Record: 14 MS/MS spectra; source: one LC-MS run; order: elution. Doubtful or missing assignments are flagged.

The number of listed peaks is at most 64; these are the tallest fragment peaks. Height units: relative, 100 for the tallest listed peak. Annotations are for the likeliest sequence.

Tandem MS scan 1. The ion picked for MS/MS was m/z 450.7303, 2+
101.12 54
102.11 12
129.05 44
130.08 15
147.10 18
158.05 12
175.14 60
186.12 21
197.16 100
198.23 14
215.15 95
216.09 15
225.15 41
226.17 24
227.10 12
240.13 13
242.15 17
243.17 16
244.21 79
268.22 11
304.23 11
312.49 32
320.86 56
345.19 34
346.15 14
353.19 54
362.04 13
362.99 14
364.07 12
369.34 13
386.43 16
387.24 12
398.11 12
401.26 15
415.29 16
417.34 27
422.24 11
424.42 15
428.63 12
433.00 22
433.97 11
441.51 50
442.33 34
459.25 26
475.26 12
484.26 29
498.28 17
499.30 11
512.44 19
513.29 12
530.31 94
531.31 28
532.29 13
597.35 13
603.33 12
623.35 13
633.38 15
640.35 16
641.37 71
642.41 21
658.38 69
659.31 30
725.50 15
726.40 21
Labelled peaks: no ion series assigned
Rank 1: unknown

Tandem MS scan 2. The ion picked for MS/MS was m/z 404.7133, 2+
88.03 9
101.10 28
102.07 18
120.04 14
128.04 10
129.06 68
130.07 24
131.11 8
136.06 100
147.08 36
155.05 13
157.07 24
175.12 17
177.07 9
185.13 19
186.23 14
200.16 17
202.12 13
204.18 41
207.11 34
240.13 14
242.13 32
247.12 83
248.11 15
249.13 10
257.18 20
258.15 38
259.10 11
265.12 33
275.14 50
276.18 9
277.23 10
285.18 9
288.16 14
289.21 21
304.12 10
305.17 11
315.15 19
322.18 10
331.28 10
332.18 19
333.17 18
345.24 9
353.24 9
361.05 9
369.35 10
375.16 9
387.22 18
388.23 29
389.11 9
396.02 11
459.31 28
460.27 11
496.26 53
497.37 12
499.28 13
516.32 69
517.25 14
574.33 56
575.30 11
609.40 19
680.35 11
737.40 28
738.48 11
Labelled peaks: imm. Y = 136.06; b2 = 129.06; y4 = 496.26; y2 = 204.18; y1 = 147.08; a2 = 101.10; y7 = 737.40; y5 = 609.40; y3-18 = 315.15; y3 = 333.17; b3 = 200.16; y4 M+1 = 497.37; y5^2+ = 305.17; y6 = 680.35; parent-18^2+ = 396.02; y7 M+1 = 738.48; y7^2+ = 369.35
Rank 1: AGAIYEGK 99%

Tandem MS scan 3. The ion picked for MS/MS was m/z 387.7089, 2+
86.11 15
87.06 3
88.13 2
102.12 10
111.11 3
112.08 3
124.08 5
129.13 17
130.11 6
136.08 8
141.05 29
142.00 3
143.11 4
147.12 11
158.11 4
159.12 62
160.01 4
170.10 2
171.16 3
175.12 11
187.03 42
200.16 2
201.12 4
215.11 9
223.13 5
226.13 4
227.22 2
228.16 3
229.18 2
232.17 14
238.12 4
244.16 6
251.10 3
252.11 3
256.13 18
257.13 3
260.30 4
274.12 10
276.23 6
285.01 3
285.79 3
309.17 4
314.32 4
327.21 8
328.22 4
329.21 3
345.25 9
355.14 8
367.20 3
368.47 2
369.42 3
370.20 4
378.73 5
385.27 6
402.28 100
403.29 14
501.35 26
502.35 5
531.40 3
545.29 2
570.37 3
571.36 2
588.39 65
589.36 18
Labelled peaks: y4 = 402.28; y6 = 588.39; a2 = 159.12; b2 = 187.03; y5 = 501.35; y6 M+1 = 589.36; b3-18 = 256.13; imm. L/I = 86.11; y4 M+1 = 403.29; y2 = 232.17; y1 = 175.12; b3 = 274.12; y3 = 345.25; y2-17 = 215.11; y3-18 = 327.21; b4-18 = 355.14; y4-17 = 385.27; y5 M+1 = 502.35; y1-17 = 158.11; y6-18 = 570.37
Rank 1: GESVGIGR 98%

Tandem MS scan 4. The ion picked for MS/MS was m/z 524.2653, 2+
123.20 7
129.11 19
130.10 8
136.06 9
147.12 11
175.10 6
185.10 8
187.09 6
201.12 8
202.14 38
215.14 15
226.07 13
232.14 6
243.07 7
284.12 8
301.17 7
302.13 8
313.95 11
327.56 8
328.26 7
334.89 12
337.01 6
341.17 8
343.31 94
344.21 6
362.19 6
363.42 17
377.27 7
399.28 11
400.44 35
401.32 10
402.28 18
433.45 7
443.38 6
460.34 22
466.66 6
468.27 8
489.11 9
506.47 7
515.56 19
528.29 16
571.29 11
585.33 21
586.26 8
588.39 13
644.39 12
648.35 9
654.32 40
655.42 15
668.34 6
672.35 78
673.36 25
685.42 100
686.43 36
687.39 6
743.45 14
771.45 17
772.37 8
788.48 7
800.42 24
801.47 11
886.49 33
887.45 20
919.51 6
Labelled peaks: no ion series assigned
Rank 1: not identified

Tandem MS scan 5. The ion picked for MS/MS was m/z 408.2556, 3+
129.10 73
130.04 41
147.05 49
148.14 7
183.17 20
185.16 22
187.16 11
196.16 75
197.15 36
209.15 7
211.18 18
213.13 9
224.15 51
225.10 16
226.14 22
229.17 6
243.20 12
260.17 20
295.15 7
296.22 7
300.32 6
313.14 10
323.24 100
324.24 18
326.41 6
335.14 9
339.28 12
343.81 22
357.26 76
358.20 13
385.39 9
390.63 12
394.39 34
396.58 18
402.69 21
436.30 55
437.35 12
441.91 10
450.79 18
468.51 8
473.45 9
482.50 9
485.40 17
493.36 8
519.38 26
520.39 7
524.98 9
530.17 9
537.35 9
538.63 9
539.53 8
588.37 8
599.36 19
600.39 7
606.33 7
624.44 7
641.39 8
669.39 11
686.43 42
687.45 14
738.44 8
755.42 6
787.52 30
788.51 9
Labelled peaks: no ion series assigned
Rank 1: unidentified

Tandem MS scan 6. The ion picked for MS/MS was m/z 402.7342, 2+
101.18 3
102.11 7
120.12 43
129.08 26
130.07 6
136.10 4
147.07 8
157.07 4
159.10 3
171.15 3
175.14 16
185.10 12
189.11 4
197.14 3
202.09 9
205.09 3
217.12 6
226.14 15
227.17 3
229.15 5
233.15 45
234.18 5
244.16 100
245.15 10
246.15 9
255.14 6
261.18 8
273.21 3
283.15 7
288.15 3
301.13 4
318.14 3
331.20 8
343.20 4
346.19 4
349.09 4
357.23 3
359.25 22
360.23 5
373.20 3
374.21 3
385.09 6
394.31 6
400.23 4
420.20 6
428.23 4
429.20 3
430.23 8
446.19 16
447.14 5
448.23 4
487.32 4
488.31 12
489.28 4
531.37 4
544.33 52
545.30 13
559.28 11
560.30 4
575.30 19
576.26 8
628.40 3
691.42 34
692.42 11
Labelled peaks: no ion series assigned
Rank 1: unassigned

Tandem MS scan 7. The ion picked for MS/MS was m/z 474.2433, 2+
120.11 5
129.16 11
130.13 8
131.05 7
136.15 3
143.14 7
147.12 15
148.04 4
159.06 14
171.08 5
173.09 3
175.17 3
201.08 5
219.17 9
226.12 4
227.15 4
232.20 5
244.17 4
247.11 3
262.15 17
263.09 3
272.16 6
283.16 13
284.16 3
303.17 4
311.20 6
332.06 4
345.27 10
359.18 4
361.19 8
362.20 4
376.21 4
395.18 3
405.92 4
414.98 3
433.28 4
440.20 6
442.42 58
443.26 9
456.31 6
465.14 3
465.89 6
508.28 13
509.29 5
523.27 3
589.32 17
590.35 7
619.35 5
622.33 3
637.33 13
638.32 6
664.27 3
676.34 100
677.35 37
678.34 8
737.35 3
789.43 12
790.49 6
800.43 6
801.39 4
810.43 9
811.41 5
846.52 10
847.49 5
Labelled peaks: y6 = 676.34; y6 M+1 = 677.35; y5 = 589.32; b2 = 159.06; y7 = 789.43; y3 = 345.27; y8 = 846.52; y5 M+1 = 590.35; b3 = 272.16; y7 M+1 = 790.49; y2 = 232.20; y8 M+1 = 847.49; b4 = 359.18; a3 = 244.17; y1 = 175.17; y7^2+ = 395.18
Rank 1: TGISDELGR 98%

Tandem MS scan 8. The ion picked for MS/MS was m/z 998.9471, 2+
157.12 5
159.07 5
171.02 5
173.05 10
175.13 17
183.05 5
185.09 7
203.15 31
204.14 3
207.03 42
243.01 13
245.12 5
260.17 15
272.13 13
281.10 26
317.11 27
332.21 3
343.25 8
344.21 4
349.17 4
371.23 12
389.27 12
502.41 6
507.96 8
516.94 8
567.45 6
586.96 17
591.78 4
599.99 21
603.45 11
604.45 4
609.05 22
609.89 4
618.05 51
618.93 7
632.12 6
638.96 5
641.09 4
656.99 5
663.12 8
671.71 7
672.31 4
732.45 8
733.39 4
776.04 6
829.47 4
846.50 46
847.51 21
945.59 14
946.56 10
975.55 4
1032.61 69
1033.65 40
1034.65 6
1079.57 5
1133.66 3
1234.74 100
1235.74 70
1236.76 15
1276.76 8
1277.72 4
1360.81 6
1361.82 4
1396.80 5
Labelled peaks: no ion series assigned
Rank 1: unknown

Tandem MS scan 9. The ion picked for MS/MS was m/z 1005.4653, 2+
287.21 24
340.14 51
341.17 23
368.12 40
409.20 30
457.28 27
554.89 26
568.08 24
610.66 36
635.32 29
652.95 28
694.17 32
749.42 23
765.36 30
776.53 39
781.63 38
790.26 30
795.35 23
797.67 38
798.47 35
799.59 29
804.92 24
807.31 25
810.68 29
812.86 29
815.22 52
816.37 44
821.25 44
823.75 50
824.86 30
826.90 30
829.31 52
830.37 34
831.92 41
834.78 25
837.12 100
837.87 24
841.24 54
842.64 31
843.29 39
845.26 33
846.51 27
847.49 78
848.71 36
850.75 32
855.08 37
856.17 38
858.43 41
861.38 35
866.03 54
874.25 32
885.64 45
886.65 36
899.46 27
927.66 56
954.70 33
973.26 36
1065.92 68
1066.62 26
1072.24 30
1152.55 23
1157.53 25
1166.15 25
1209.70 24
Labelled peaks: no ion series assigned
Rank 1: unknown

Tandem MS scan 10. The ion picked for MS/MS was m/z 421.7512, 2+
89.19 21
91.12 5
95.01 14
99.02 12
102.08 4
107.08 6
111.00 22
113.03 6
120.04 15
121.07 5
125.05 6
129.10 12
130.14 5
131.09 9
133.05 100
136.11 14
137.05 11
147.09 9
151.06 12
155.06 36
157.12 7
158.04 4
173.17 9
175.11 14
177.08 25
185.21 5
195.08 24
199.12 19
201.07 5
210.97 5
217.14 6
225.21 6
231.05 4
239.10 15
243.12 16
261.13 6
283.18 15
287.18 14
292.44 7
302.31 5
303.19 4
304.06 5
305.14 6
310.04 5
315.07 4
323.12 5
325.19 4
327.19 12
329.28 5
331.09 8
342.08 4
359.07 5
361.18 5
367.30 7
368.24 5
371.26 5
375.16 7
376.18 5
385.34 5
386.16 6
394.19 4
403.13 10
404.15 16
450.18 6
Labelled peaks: no ion series assigned
Rank 1: none found

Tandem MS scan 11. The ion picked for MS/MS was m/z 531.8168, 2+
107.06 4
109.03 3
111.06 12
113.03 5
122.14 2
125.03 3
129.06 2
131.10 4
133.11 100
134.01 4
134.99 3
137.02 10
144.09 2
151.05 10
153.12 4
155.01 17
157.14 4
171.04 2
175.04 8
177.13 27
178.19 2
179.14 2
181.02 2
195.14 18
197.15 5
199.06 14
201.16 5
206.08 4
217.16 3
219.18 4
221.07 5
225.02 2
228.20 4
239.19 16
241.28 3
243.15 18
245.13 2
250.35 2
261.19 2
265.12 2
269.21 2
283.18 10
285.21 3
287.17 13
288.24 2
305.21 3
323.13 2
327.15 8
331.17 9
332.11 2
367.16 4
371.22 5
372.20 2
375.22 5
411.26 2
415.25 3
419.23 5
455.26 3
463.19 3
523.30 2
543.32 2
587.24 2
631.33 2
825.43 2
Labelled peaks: no ion series assigned
Rank 1: no peptide assigned

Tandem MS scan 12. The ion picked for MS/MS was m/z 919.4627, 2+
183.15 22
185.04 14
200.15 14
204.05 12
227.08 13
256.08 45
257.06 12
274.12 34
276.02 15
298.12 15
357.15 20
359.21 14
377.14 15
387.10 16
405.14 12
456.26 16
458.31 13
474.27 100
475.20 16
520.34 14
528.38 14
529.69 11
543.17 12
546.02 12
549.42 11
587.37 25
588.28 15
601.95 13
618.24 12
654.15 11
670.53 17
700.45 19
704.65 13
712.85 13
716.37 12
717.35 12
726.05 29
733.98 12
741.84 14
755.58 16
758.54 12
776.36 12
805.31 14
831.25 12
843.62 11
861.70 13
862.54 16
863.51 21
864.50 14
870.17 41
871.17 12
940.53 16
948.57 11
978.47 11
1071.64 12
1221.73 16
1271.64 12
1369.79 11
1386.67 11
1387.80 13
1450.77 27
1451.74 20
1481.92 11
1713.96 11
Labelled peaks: no ion series assigned
Rank 1: no reliable match

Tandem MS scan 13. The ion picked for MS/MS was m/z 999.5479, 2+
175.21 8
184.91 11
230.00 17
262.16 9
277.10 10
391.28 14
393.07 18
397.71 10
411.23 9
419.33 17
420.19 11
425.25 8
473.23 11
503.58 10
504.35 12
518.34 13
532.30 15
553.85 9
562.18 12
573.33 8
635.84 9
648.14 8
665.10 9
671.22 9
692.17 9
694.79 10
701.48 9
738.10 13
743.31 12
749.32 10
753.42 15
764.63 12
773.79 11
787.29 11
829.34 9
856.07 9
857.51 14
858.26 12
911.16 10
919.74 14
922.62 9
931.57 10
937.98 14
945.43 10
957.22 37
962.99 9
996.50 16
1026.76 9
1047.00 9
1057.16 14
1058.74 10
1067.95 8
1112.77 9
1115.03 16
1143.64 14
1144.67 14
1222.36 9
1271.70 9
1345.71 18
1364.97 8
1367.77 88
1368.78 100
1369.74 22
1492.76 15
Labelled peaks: y12 = 1367.77; b4 = 419.33; y4 or b5 = 532.30; y7 = 857.51; a4 = 391.28; a5 = 504.35; y11^2+ = 635.84; y1 = 175.21
Rank 1: LAAYIVPNVTVPEVDELR 65%

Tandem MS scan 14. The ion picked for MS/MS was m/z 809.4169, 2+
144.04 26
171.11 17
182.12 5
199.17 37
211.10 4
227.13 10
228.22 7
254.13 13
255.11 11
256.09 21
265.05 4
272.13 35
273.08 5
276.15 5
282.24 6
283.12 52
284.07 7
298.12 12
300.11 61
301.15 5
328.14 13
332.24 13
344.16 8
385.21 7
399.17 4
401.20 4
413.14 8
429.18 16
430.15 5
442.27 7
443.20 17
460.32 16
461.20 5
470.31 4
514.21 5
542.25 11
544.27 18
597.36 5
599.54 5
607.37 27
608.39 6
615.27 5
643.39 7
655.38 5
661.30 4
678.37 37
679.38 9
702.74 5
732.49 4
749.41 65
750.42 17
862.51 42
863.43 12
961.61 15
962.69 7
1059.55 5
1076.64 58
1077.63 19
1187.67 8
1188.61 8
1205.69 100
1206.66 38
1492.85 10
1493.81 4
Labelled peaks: no ion series assigned
Rank 1: no confident match

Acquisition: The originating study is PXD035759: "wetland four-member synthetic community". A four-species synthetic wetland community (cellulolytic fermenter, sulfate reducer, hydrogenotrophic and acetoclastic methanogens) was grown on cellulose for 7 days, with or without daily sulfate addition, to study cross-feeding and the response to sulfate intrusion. Recorded for this sample: organism: Ruminiclostridium cellulolyticum + Desulfovibrio vulgaris + Methanospirillum hungatei + Methanosaeta concilii; strain: H10 + Hildenborough + JF-1 + GP6; material: cells (quad-culture cell pellet); medium: modified VM medium with 10 g/L cellulose. Digestion of the proteins employed trypsin. Mass spectrometer: LTQ Orbitrap Elite. Fragmentation method: HCD. Fragment masses are of low resolution, good to about 0.5 m/z.